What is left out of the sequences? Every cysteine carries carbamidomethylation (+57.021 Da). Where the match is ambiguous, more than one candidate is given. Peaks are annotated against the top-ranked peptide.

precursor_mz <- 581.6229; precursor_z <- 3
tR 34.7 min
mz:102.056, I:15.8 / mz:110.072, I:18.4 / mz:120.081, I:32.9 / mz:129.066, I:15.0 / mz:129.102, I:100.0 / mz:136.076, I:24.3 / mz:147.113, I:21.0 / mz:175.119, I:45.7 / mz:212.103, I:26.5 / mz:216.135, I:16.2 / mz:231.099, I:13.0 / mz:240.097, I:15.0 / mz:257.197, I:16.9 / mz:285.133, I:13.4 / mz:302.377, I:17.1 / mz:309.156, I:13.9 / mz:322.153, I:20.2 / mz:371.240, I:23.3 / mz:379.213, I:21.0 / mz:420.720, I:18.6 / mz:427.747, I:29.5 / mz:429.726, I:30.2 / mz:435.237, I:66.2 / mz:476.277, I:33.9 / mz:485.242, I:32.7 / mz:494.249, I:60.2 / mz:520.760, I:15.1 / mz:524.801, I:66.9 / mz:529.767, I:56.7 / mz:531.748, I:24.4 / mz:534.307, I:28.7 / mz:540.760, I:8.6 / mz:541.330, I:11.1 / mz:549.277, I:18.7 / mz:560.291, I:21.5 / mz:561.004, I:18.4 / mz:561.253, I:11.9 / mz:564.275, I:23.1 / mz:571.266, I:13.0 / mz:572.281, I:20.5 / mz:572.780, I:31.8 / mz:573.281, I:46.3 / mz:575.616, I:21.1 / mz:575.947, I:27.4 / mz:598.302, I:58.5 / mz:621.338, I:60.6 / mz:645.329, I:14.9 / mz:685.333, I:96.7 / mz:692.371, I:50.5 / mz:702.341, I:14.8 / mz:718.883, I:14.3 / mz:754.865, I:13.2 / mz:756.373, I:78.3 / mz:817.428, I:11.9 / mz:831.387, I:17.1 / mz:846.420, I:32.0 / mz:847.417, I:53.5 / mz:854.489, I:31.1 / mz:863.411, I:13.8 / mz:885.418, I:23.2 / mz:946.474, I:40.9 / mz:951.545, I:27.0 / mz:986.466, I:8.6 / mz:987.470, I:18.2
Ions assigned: 175.119: y1+ +R, 322.153: y2+ +M(+15.99), 435.237: y3+ +I, 598.302: y4+ +Y, 685.333: y5+ +S, 756.373: y6+ +A, 885.418: y7+ +E, 986.466: y8+ +T, 257.197: b2+ +KK, 129.102: b2++, 541.330: b4+ +HF, 429.726: b7++ +SET, 494.249: b8++ +E, 529.767: b9++ +A, 573.281: b10++ +S, 371.240: y3-CH4SO+, 534.307: y4-CH4SO+, 621.338: y5-CH4SO+, 692.371: y6-CH4SO+, 420.720: b7-H2O++, 485.242: b8-H2O++, 520.760: b9-H2O++, 564.275: b10-H2O++, 702.341: b12-H2O++, 560.291: precursor-CH4SO+++, 575.616: precursor-H2O+++, 575.947: precursor-NH3+++, 231.099: internal ET, 285.133: internal HF, 102.056: imm(E), 110.072: imm(H), 120.081: imm(F), 136.076: imm(Y)
Sequence: KKHFSETEASYIM(+15.99)R
Reliability: almost certain, 99%
Other possibilities: none found
Formula: C76H119N21O24S; Calculated mass: 1741.8458 Da; Backbone bonds with an ion: 10 of 13; Protein: Ribosomal protein S6 kinase alpha-5 (RPS6KA5, O75582); Protein positions: 513-526; Organism: Homo sapiens; Residues whose order the peaks leave open: H3-F4, S5-E6

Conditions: The sample was sourced from Homo sapiens. Proteins were proteolysed with trypsin. Fragmentation: HCD.